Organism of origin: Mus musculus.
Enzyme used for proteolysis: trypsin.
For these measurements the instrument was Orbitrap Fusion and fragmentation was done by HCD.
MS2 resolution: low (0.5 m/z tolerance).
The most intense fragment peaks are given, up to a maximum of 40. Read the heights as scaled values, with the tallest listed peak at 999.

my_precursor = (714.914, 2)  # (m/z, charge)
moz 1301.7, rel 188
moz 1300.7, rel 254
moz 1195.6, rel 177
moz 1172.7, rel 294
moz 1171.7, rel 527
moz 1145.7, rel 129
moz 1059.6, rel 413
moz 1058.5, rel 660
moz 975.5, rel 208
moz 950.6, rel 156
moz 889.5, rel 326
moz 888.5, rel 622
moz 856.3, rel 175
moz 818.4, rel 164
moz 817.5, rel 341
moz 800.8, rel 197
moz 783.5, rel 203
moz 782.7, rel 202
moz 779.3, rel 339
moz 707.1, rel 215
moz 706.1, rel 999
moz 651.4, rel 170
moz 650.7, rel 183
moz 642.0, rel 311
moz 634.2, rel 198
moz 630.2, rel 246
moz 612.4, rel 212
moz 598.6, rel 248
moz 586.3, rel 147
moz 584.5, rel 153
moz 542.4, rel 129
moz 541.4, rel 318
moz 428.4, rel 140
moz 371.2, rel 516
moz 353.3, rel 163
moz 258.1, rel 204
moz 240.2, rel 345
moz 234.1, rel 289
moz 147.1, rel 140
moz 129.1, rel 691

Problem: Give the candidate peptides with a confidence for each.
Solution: KELGIAGLYLHSK
Estimated confidence: 99%

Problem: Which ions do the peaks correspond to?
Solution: 129.1 is y1-H2O, 147.1 is y1, 234.1 is y2, 240.2 is b2-H2O, 258.1 is b2, 353.3 is b3-H2O, 371.2 is y3 or b3, 428.4 is b4, 541.4 is b5, 542.4 is b5 iso1, 586.3 is y11²⁺, 598.6 is b11²⁺, 612.4 is b6, 642.0 is b12²⁺ or y12-H2O²⁺, 650.7 is y12²⁺, 651.4 is b7-H2O, 706.1 is precursor-H2O²⁺, 817.5 is y7, 818.4 is y7 iso1, 888.5 is y8, 889.5 is y8 iso1, 1058.5 is y10, 1059.6 is y10 iso1, 1171.7 is y11, 1172.7 is y11 iso1, 1195.6 is b11, 1300.7 is y12, 1301.7 is y12 iso1

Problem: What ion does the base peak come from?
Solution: m/z 706.1 is assigned as precursor-H2O²⁺, that is, the whole peptide after loss of water.

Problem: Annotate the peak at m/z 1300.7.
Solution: What appears at m/z 1300.7 is y12, namely the last 12 residues (ELGIAGLYLHSK), charge 1+.